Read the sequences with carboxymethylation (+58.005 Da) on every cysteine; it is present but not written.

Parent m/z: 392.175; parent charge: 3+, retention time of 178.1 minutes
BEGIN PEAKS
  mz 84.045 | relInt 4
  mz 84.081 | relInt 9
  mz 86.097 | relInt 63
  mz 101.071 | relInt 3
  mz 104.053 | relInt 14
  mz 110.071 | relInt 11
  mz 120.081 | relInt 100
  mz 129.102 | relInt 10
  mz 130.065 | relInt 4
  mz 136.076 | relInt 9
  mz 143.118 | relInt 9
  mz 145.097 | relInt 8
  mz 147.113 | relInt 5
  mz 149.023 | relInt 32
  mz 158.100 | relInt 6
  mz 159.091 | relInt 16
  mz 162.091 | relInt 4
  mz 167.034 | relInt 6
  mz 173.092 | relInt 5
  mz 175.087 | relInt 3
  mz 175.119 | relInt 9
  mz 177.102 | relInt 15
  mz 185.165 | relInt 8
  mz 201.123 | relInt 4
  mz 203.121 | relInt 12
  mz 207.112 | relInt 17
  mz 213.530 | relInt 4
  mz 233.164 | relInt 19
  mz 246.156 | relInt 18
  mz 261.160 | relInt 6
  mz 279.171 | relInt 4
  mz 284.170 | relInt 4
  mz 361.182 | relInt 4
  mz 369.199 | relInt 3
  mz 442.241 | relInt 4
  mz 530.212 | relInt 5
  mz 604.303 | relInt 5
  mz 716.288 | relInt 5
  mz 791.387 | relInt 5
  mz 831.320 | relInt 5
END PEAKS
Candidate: MVLDWCHGR
Match confidence: 0.99
Close rivals: none found
Mods: only the fixed ones; Elemental formula: C50H75N15O14S2; Monoisotopic mass: 1173.5059 Da; Matched intensity: 30%; Bond coverage: 5 of 8; From protein: NLR family member X1 (NLRX1, A0A5F4W1P0); Position in protein: 179-187; Order not fixed by the main ion series: M1-L3, H7-G8
Peak identities: 86.097 Imm-L/I; 104.053 Imm-M; 110.071 Imm-H; 159.091 Imm-W; 175.119 y1; 203.121 a2; 369.199 y3; 530.212 y4; 716.288 y5; 831.320 y6

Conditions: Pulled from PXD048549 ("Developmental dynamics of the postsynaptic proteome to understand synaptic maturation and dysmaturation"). Species in the dataset: Callithrix jacchus and Mus musculus. Sample conditions: health: normal; time: adult; extract: postsynaptic density fraction. The digesting enzyme was trypsin. Spectra were recorded on Q Exactive HF-X using HCD fragmentation.